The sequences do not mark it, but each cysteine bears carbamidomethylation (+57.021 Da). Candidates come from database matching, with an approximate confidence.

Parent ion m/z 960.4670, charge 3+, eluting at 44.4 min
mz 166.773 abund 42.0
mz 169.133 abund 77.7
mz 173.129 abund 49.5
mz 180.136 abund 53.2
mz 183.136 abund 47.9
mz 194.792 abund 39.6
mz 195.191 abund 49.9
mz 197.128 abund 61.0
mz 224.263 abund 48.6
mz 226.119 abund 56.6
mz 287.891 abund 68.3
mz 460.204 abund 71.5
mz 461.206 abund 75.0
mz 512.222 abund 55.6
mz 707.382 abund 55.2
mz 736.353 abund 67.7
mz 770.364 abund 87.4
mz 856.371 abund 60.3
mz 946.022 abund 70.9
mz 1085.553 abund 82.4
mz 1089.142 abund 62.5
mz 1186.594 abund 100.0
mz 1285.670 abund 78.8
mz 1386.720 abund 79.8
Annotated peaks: y6 = 770.364; y9 = 1085.553; y10 = 1186.594; y11 = 1285.670; y12 = 1386.720; b4 = 460.204; b6 = 736.353; internal VMET = 461.206
Peptide candidates:
1. TDKDYLVSDPVMETVTTLTHEELDK, 90%
Modified residues: none; Chemical formula: C124H199N29O47S; Precursor error: -0.1 ppm; Share of listed intensity explained: 42%; Backbone bonds with an ion: 7 of 24; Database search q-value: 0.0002; Observed mass: 2878.379 Da; Order taken from the database: T1-D4, Y5-L6, V7-E13, T17-T19, H20-K25

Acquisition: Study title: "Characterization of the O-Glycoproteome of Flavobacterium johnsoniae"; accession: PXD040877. The sample was sourced from Flavobacterium johnsoniae UW101. Recorded for this sample: strain: UW101; extract: SDS-PAGE gel bands, trypsin digest. Proteins were cut into peptides with trypsin. Acquisition instrument: Orbitrap Fusion Lumos.